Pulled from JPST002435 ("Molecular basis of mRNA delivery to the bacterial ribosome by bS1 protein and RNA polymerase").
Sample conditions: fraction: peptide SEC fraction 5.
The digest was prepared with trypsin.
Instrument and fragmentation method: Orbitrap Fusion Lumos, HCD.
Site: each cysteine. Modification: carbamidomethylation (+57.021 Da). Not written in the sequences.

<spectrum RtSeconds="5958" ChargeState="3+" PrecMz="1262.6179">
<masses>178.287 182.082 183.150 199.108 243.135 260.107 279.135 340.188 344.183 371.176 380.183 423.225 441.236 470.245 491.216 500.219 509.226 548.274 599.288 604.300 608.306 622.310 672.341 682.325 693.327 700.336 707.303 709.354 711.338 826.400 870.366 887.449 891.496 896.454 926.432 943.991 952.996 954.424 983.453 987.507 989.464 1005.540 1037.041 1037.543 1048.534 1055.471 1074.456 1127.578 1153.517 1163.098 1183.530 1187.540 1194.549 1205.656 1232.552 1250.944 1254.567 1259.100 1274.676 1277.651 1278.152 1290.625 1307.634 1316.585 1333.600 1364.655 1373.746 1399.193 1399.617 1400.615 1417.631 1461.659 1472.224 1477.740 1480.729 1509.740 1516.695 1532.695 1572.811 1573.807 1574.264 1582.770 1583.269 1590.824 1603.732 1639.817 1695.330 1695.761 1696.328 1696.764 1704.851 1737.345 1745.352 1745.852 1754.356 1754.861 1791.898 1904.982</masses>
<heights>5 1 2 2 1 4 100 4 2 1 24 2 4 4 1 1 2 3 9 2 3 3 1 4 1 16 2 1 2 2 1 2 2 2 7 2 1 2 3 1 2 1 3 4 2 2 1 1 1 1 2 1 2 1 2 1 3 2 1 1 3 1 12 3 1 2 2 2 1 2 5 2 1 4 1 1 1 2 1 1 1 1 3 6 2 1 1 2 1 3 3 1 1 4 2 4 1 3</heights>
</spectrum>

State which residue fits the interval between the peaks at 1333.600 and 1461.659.
Gap 128.059: glutamine (Q), residue mass 128.059.

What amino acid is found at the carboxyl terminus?
Tyrosine (Y).

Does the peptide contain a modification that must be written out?
Nope.

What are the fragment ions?
182.082 (y1 +Y); 279.135 (y2 +P); 380.183 (y3 +T); 509.226 (y4 +E); 622.310 (y5 +L); 826.400 (y7 +GF); 989.464 (y8 +Y); 1232.552 (y10 +NE); 1333.600 (y11 +T); 1461.659 (y12 +Q); 1532.695 (y13 +A); 1695.761 (y14 +Y); 260.107 (b2 +VC); 470.245 (b4 +PI); 599.288 (b5 +E); 700.336 (b6 +T); 926.432 (b8 +PE); 983.453 (b9 +G); 1194.549 (b11 +PN); 1307.634 (b12 +I); 1364.655 (b13 +G); 1477.740 (b14 +L); 1590.824 (b15 +I); 1791.898 (b17 +NS); 1904.982 (b18 +L); 491.216 (y4-H2O); 604.300 (y5-H2O); 682.325 (b6-H2O); 1572.811 (b15-H2O); 1573.807 (b15-NH3); 672.341 (a6); 199.108 (int. TP); 243.135 (int. IE); 340.188 (int. PIE); 344.183 (int. IET); 371.176 (int. CPI); 441.236 (int. PIET); 500.219 (int. CPIE); 608.306 (int. PEGPNI); 1696.764 (y14 isotope)

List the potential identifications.
VCPIETPEGPNIGLINSLSVYAQTNEYGFLETPY
P(correct): 0.99

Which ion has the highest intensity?
The ion y2 accounts for m/z 279.135: the last 2 residues (PY), charge 1+.

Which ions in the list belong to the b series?
b2, b4, b5, b6, b8, b9, b11, b12, b13, b14, b15, b17 and b18.